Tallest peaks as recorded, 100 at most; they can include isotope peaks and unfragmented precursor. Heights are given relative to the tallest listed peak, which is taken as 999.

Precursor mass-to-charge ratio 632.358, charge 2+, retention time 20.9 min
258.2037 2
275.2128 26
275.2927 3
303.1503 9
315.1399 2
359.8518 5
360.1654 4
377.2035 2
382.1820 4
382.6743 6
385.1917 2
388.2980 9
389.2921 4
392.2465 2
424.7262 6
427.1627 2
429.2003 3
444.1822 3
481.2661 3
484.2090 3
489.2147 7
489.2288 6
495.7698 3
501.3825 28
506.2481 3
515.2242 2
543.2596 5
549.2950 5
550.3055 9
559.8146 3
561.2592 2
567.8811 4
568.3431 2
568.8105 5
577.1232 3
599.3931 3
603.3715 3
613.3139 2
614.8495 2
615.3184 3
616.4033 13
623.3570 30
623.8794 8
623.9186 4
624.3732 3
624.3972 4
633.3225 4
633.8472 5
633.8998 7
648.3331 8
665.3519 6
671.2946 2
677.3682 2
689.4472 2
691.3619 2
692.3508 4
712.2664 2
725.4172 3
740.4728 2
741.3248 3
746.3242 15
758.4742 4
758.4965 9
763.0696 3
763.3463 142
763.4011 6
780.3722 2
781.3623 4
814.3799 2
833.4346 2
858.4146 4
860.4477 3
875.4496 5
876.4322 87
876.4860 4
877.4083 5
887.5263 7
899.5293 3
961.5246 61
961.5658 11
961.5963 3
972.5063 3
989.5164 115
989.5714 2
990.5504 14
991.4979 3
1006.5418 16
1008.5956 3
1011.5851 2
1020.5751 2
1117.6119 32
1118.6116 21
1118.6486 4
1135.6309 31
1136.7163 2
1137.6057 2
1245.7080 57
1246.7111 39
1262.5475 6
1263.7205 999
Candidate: (+57.02)-YREAADLIKK
Probability: 0.45
Alternative assignments: YRE(+57.02)AADLIKK, probability 0.20; none of these, probability 0.35
Localization is not certain.
Observed mass: 1262.701 Da
Fragment annotation (first sequence): 275.2128 (y2 +KK) | 388.2980 (y3 +I) | 501.3825 (y4 +L) | 887.5263 (y8) | 763.3463 (b6) | 876.4322 (b7 +L) | 989.5164 (b8 +I) | 1117.6119 (b9 +K) | 740.4728 (y7-H2O) | 489.2147 (b3-NH3) | 746.3242 (b6-NH3) | 858.4146 (b7-H2O) | 550.3055 (b9-H2O(2+)) | 961.5246 (a8) | 623.3570 (precursor-H2O(2+)) | 1263.7205 (precursor) | 1118.6116 (b9 isotope)

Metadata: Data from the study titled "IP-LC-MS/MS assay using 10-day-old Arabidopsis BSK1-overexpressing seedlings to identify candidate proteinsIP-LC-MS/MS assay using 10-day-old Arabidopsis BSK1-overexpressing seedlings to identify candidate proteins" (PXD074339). The sample was prepared from Arabidopsis thaliana. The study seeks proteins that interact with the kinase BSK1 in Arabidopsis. Conditions of this sample: material: seedlings; time: 10 days; extract: anti-GFP immunoprecipitation. Proteolysis: trypsin. Mass spectrometer timsTOF Pro, fragmentation CID.